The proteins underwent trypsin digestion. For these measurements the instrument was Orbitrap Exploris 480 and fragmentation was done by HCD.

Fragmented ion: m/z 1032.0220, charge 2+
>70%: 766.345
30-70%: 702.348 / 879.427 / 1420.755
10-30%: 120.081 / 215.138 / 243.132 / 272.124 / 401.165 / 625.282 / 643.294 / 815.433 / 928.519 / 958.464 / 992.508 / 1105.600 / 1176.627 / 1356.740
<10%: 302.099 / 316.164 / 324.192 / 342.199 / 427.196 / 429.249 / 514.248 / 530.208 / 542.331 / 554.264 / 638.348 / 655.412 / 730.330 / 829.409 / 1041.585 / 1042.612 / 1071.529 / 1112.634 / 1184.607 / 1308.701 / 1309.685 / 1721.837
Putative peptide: EIVGDEPFALLLPDM(ox)IM(ox)K (prob. 0.99)
Chemical formula: C93H151N19O29S2; Theoretical neutral mass: 2062.0367 Da; Error: -3.5 ppm; Matched intensity: 82%; Backbone bonds with an ion: 10 of 17; Precursor neutral mass: 2062.029 Da
Annotation: 554.264 y4; 766.345 y6; 879.427 y7; 992.508 y8; 1105.600 y9; 1176.627 y10; 1420.755 y12; 1721.837 y15; 243.132 b2; 342.199 b3; 514.248 b5; 643.294 b6; 1071.529 b10; 1184.607 b11; 702.348 y6-CH4SO; 815.433 y7-CH4SO; 1112.634 y10-CH4SO; 324.192 b3-H2O; 625.282 b6-H2O; 215.138 a2; 272.124 internal VGD; 316.164 internal PFA; 401.165 internal VGDE; 429.249 internal PFAL; 542.331 internal PFALL; 655.412 internal PFALLL; 120.081 immonium F